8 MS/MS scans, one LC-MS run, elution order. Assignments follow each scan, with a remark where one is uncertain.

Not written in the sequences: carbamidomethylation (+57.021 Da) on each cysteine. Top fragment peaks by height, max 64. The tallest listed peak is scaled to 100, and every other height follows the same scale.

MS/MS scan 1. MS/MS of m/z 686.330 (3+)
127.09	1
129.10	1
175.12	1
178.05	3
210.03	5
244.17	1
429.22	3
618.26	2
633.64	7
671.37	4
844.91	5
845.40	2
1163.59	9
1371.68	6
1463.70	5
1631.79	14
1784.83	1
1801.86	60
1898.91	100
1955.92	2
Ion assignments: none
Plausible peptides: not identified

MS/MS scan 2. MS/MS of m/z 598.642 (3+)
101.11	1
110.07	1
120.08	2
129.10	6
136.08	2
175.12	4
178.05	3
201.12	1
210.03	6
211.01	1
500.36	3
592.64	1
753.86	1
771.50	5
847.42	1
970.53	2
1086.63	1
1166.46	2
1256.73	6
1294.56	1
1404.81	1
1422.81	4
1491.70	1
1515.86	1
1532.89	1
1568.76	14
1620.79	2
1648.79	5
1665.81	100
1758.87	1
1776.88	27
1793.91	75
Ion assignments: none
Plausible peptides: unidentified

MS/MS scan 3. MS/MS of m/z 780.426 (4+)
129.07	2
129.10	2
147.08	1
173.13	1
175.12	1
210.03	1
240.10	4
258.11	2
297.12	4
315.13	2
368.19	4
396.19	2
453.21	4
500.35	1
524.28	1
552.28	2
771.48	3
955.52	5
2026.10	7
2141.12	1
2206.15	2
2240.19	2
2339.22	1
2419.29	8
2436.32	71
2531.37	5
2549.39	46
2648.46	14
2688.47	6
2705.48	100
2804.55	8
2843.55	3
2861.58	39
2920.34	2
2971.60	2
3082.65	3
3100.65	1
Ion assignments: none
Plausible peptides: unassigned

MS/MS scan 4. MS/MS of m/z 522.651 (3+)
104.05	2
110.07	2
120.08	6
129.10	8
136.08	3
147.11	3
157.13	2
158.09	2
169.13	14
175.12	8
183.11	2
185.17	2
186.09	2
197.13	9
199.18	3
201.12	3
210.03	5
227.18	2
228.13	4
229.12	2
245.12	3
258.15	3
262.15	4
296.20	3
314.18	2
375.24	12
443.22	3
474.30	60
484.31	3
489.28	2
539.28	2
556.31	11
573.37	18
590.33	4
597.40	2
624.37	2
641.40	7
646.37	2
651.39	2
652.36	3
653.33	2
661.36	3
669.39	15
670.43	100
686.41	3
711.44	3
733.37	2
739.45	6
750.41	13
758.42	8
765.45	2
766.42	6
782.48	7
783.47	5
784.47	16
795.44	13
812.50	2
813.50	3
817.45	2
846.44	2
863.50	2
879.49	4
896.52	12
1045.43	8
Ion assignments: none
Plausible peptides: no reliable match

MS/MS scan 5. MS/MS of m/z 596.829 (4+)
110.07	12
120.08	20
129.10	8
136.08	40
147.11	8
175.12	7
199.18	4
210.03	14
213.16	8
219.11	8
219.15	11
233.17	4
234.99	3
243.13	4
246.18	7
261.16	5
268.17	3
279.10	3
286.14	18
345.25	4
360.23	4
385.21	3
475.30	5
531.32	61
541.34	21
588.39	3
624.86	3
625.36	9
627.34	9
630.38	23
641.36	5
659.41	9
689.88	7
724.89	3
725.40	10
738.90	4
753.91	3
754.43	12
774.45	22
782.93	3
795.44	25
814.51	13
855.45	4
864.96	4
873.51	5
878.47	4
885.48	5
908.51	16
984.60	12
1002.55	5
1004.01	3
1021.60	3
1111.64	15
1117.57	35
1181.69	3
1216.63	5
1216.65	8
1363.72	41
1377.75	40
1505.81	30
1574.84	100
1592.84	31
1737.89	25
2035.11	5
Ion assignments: none
Plausible peptides: unassigned

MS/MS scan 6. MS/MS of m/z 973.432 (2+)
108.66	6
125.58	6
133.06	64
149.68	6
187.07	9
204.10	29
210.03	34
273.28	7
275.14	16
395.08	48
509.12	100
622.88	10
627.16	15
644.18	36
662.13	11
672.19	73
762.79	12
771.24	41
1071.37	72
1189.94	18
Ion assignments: none
Plausible peptides: unknown

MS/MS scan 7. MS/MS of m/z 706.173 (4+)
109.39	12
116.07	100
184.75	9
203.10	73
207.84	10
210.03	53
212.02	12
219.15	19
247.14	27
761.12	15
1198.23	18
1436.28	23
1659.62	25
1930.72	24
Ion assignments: 116.07 -> y1 +P; 203.10 -> y2 +S; 247.14 -> b2 +VF; 219.15 -> a2
Plausible peptides:
* VFVVDDAKKPIGVITLKDVLLEILSP: possible

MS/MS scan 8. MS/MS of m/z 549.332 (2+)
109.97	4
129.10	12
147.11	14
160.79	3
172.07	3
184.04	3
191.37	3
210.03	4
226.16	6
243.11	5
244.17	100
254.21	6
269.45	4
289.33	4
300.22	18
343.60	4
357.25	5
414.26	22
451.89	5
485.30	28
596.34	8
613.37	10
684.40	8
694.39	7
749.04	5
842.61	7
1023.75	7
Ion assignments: 147.11 -> y1 +K; 244.17 -> y2 +P; 357.25 -> y3 +I; 684.40 -> b6; 129.10 -> y1-H2O; 226.16 -> y2-H2O
Plausible peptides:
* DDVLKLGIPK: likely

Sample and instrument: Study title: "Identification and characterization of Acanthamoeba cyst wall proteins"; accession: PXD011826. The sample was sourced from Acanthamoeba castellanii str. Neff. Proteomic identification of cyst wall proteins of Acanthamoeba castellanii from purified mature cyst walls. Biological replicates were digested in solution or in gel with trypsin or chymotrypsin and analysed by LC-MS/MS to identify lectin families. Experimental condition: strain: Neff; material: purified mature cyst walls. Digest: trypsin.